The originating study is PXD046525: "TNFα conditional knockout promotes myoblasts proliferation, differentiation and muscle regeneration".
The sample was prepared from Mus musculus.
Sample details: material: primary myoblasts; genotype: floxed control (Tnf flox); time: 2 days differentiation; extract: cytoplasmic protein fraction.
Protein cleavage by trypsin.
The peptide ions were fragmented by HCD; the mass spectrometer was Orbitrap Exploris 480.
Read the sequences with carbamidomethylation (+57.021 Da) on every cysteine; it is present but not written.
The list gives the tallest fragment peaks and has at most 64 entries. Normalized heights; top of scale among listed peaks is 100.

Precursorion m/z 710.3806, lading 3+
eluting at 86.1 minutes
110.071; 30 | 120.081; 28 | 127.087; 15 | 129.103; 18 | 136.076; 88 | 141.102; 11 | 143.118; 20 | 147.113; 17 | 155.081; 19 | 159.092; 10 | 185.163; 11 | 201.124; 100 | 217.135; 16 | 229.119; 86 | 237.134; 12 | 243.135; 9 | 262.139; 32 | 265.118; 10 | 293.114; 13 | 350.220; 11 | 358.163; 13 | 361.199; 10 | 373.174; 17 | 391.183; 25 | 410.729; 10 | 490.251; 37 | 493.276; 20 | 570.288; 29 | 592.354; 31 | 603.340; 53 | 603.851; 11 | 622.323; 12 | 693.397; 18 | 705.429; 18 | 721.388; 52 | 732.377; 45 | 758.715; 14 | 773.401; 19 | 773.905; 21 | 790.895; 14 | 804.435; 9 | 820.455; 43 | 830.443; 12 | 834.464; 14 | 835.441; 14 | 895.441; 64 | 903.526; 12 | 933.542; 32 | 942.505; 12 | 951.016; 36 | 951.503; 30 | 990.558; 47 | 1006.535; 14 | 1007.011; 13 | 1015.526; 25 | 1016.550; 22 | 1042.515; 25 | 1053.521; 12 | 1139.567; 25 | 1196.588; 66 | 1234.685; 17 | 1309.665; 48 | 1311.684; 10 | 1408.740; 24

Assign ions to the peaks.
- 110.071: H immonium
- 120.081: F immonium
- 127.087: internal GP-CO
- 129.103: y1-H2O
- 136.076: Y immonium
- 147.113: y1
- 155.081: internal GP
- 201.124: a2
- 229.119: b2
- 237.134: internal HV
- 243.135: internal EL
- 262.139: y2
- 265.118: internal YE-CO
- 293.114: internal YE
- 350.220: internal LHV
- 358.163: b3
- 361.199: b6++
- 373.174: y3-H2O
- 391.183: y3
- 410.729: b7++
- 490.251: y4
- 493.276: internal ELLH
- 570.288: y9++
- 603.340: y5
- 693.397: a6
- 721.388: b6
- 732.377: y6
- 773.401: y13++
- 773.905: y13++ isotope
- 820.455: b7
- 895.441: y7
- 933.542: b8
- 942.505: y16-NH3++
- 951.016: y16++
- 990.558: b9
- 1006.535: y17-H2O++
- 1007.011: y17-NH3++
- 1015.526: y17++
- 1042.515: y8
- 1139.567: y9
- 1196.588: y10
- 1234.685: b11
- 1309.665: y11
- 1408.740: y12

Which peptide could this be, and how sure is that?
VEELLHVIGPFYEIVEDK (99%)

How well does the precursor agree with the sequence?
Calc. m/z 710.3770, error +5.0 ppm.